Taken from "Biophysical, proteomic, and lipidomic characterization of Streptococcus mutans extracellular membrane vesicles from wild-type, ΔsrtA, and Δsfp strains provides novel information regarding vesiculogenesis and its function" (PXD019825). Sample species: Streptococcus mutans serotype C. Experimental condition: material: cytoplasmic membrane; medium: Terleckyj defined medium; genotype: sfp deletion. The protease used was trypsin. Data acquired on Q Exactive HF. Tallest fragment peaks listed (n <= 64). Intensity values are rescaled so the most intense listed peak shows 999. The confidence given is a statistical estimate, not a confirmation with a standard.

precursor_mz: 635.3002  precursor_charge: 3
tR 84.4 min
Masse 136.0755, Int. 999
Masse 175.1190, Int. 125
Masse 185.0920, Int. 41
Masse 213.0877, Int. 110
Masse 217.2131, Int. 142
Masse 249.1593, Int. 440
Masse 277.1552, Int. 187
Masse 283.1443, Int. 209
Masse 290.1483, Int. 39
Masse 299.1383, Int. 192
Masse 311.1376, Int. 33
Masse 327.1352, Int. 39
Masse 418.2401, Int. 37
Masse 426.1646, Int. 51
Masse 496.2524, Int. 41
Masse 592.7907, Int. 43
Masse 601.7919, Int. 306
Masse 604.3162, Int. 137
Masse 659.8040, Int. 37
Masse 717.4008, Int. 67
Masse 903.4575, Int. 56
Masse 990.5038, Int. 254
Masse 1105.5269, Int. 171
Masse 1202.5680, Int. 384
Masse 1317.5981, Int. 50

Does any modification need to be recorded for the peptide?
No modifications to list.

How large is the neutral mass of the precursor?
1902.879 Da = 3 × (m/z − 1.00728).

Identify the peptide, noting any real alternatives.
IYYFDPDSGELWKDR
Conf.: near certain, 99%

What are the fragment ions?
136.08 = imm. Y | 249.16 = a2 | 1202.57 = y10 | 601.79 = y10^2 | 990.50 = y8 | 283.14 = internal-YF-CO | 299.14 = internal-YY-CO | 277.16 = b2 | 1105.53 = y9 | 604.32 = y4 | 175.12 = y1 | 213.09 = internal-DP | 717.40 = y5 | 903.46 = y7 | 426.16 = internal-YFD | 1317.60 = y11 | 592.79 = y10-H2O^2 | 185.09 = internal-DP-CO | 290.15 = y2 | 327.14 = internal-YY | 418.24 = y3 | 311.14 = internal-YF

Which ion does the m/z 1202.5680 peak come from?
m/z 1202.5680 is due to y10, that is, the last 10 residues (PDSGELWKDR), charge 1+.